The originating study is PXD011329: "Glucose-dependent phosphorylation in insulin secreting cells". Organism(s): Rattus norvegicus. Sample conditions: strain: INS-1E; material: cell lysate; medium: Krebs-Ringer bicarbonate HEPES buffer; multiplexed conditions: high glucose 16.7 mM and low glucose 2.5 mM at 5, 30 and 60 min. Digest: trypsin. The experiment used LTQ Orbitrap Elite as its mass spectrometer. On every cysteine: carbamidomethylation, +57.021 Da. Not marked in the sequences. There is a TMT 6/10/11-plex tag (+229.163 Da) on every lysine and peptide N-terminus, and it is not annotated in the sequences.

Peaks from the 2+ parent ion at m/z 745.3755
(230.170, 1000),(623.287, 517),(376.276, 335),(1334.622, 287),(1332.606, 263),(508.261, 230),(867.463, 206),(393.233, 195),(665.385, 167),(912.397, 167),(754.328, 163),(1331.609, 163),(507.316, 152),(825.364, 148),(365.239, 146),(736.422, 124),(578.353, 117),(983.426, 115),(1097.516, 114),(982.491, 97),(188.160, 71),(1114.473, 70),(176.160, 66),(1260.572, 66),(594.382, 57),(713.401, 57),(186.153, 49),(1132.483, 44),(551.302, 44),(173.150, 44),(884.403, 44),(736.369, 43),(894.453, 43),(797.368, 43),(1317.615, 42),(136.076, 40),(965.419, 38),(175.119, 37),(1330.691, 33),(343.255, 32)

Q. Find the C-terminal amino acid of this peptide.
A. Lysine (K)

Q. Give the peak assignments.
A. y1 +K 376.276, y2 +M 507.316, y3 +A 578.353, y4 +S 665.385, y5 +A 736.422, y6 +M 867.463, y7 +D 982.491, y8 +D 1097.516, b1 +Y 393.233, b2 +D 508.261, b3 +D 623.287, b4 +M 754.328, b5 +A 825.364, b6 +S 912.397, b7 +A 983.426, b8 +M 1114.473, b7-H2O 965.419, a1 365.239, a5 797.368, a6 884.403, p-H2O^2+ 736.369, Imm-Y 136.076, tag ion 230.170

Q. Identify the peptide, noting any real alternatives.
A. YDDMASAMK (0.99)